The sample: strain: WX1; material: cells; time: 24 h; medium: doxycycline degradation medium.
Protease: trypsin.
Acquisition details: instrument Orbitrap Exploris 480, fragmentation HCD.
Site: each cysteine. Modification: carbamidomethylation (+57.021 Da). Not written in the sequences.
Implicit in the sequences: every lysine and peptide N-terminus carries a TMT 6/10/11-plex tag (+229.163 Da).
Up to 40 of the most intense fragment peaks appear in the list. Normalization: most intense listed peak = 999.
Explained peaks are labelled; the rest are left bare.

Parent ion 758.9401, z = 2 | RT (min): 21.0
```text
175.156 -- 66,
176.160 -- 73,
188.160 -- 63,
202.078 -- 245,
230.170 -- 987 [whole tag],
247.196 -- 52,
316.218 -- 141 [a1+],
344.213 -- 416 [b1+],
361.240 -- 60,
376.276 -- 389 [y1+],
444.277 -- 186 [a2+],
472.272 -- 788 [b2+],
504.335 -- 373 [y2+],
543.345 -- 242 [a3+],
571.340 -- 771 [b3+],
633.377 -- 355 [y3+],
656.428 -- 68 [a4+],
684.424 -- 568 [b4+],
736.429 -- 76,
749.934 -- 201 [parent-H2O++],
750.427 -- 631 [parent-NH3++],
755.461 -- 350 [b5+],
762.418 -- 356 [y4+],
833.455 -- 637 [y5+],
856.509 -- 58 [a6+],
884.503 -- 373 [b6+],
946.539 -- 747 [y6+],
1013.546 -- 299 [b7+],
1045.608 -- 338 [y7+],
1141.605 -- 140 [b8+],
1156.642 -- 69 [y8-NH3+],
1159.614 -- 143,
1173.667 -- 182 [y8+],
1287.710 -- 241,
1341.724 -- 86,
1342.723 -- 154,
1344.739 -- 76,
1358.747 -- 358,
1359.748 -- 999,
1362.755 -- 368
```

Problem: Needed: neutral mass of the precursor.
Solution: The neutral mass is 1515.866 Da, from (m/z − 1.00728) × 2.

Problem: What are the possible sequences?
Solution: NQVLAEEQK [0.99]

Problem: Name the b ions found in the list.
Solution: b1, b2, b3, b4, b5, b6, b7 and b8.